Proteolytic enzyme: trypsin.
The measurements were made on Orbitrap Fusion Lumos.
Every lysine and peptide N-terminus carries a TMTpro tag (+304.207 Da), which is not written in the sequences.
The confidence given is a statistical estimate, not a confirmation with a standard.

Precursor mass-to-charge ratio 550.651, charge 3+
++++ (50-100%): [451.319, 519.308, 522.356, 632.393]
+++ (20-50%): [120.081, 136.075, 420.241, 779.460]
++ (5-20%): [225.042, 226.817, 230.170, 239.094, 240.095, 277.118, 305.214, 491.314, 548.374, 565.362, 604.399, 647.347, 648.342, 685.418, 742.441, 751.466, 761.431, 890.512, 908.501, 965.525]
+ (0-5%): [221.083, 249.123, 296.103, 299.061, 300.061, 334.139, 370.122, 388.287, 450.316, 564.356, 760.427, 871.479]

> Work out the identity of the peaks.
120.081: imm F | 136.075: imm Y | 249.123: internal FE-CO | 277.118: internal FE | 305.214: intact tag | 334.139: internal FEG | 420.241: b1 | 451.319: y1 | 491.314: a2 | 519.308: b2 | 522.356: y2 | 604.399: a3 | 632.393: b3 | 685.418: y3 | 742.441: y4 | 751.466: a4 | 779.460: b4 | 871.479: y5 | 908.501: b5 | 965.525: b6

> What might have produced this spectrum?
1) DVLFEGYAK - very strong, 99%

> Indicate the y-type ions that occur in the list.
y1, y2, y3, y4 and y5.

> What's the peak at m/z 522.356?
m/z 522.356 corresponds to y2, i.e. the last 2 residues (AK), charge 1+.

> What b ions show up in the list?
b1, b2, b3, b4, b5 and b6.